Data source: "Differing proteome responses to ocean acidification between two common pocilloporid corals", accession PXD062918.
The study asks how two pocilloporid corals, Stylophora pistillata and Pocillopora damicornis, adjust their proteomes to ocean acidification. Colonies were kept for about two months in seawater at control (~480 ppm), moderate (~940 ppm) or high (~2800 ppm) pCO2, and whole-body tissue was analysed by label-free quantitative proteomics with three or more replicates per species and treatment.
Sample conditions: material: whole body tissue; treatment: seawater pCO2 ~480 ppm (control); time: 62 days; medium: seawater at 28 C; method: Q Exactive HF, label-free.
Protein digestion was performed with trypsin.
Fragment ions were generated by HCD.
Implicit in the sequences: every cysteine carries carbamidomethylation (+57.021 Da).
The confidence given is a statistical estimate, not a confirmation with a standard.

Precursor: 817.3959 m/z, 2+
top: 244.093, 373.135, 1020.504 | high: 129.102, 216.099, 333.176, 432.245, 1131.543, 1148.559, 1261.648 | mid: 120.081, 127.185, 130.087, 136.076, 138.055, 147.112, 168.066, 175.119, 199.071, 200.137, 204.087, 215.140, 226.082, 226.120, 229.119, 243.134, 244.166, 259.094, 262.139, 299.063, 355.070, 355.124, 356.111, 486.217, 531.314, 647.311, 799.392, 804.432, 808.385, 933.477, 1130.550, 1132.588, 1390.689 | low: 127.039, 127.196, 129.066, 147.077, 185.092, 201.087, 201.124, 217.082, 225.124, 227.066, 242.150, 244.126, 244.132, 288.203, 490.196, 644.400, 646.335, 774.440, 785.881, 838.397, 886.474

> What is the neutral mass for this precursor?
Taking the proton mass 1.00728 off the m/z and then multiplying by 2 gives 1632.777 Da.

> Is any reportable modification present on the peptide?
Modifications to report: none.

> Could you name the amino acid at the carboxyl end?
K (lysine).

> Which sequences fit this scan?
- NEELQSECIVVADK (0.99)

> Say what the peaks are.
y_1-H2O 129.102
y_1-NH3 130.087
y_1 147.112
internal-SE-H2O 199.071
internal-EL-CO 215.140
a_2 216.099
internal-SE 217.082
internal-EL-H2O 225.124
b_2-H2O 226.082
b_2-NH3 227.066
internal-LQ 242.150
internal-EL 243.134
b_2 244.093
y_2-H2O 244.132
internal-EE 259.094
y_2 262.139
y_3 333.176
b_3-H2O 355.124
b_3-NH3 356.111
b_3 373.135
y_4 432.245
b_4 486.217
internal-SECI 490.196
y_5 531.314
y_6 644.400
y_7 804.432
precursor-H2O 2+ 808.385
y_8 933.477
y_9 1020.504
y_10-H2O 1130.550
y_10-NH3 1131.543
y_10 1148.559
y_11 1261.648
y_12 1390.689

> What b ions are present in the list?
b2, b3 and b4.

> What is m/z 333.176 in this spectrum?
Ion: y_3. m/z: 333.176. Corresponds to the last 3 residues (ADK), charge 1+.